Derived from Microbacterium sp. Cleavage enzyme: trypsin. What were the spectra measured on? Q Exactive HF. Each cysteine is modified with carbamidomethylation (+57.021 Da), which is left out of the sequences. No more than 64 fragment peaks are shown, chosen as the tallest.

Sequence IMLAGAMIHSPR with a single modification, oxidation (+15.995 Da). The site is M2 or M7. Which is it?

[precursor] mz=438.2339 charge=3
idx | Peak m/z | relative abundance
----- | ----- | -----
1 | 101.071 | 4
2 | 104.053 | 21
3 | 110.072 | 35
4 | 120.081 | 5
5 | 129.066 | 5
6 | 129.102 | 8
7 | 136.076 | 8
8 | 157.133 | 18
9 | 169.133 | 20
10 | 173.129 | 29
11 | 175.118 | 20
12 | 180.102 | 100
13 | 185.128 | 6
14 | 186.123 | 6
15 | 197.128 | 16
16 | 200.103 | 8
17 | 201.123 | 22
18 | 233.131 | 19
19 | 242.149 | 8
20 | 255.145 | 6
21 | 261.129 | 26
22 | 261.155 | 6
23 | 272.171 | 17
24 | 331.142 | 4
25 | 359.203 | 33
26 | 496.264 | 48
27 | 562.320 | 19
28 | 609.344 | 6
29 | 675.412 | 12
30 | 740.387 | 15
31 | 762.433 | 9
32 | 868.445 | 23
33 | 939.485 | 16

Modification site M2, peptide IM(ox)LAGAMIHSPR. The observation of b(2)+ at 261.129, y(8)+ at 868.445 and y(9)+ at 939.485 is consistent with M2 and inconsistent with M7.

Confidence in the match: 99%
Peak assignments: {"int. AG-CO": 101.07, "imm(M)": 104.05, "imm(H)": 110.07, "int. AG": 129.07, "int. LA-CO": 157.13, "y(1)+": 175.12, "int. LA": 185.13, "b(2)-CH4SO+": 197.13, "int. AGA": 200.10, "a(2)+": 233.13, "int. LAG": 242.15, "y(2)-NH3+": 255.15, "b(2)+": 261.13, "y(2)+": 272.17, "int. AGAM": 331.14, "y(3)+": 359.20, "y(4)+": 496.26, "y(5)+": 609.34, "y(6)+": 740.39, "y(8)+": 868.45, "y(9)+": 939.49}